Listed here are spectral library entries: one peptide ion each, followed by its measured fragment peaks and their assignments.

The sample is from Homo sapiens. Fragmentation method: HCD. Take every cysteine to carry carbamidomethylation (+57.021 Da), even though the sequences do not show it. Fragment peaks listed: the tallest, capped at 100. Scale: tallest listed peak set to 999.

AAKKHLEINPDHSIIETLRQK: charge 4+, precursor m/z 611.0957
(356.069,999)
(129.102,881) "y1-H2O"
(355.068,765)
(110.071,609) "imm H"
(887.529,488) "y7"
(774.446,454) "y6"
(137.116,437)
(718.893,405) "y12 2+"
(136.075,384)
(133.060,364)
(645.407,318) "y5"
(612.853,315) "y10 2+"
(475.251,302)
(115.086,288) "a2"
(481.589,288) "b13 3+ isotope"
(452.241,281) "b12 3+"
(215.138,267)
(481.254,251) "b13 3+"
(120.080,250)
(503.292,240) "b9 2+"
(977.494,230)
(104.053,214)
(299.060,214)
(609.332,193) "b11 2+"
(479.597,190) "y12 3+"
(147.076,182)
(357.066,176)
(607.093,175)
(776.416,166) "y13 2+ isotope"
(778.436,164)
(712.375,160) "b13-H2O 2+"
(159.075,159)
(239.094,159)
(775.439,159)
(767.412,153)
(1000.602,151) "y8"
(432.274,150)
(721.376,149) "b13 2+"
(444.269,149) "y7 2+"
(143.117,146)
(102.055,146) "imm E"
(414.269,146)
(143.081,142) "b2"
(1090.566,142)
(710.384,139) "y12-NH3 2+"
(389.729,137) "b7 2+"
(243.133,135)
(775.912,134) "y13 2+"
(709.884,132) "y12-H2O 2+"
(579.335,130)
(187.144,128)
(446.272,128) "b8 2+"
(201.122,126)
(682.036,125) "y17 3+ isotope"
(132.101,122)
(503.614,122)
(544.347,121) "y4"
(1087.635,120) "y9"
(677.861,117) "b12 2+"
(579.003,112)
(101.071,109) "imm Q"
(173.128,108)
(181.138,106)
(931.505,103)
(330.164,102)
(157.133,102)
(606.835,102) "prec-NH3 4+"
(471.919,102)
(518.317,100) "b5-H2O"
(200.139,94) "b4 2+"
(285.009,92)
(325.212,91) "b6 2+"
(759.429,90)
(251.147,88)
(671.763,86)
(323.203,82) "y5 2+"
(350.141,70) "int(PDH)"
(442.911,63)
(767.096,62) "y19 3+"
(512.945,61)
(166.085,60)
(416.035,60)
(107.049,59)
(311.211,59)
(756.427,58) "y6-H2O"
(602.334,58)
(187.107,58)
(681.696,56) "y17 3+"
(225.097,56)
(466.252,56)
(197.128,55)
(724.390,55) "y18 3+"
(468.728,55)
(777.917,55) "b14 2+"
(325.709,55)
(159.090,55)
(226.119,54)
(832.949,53)
(671.971,53)
(380.723,53) "b7-H2O 2+"
Match probability: 0.99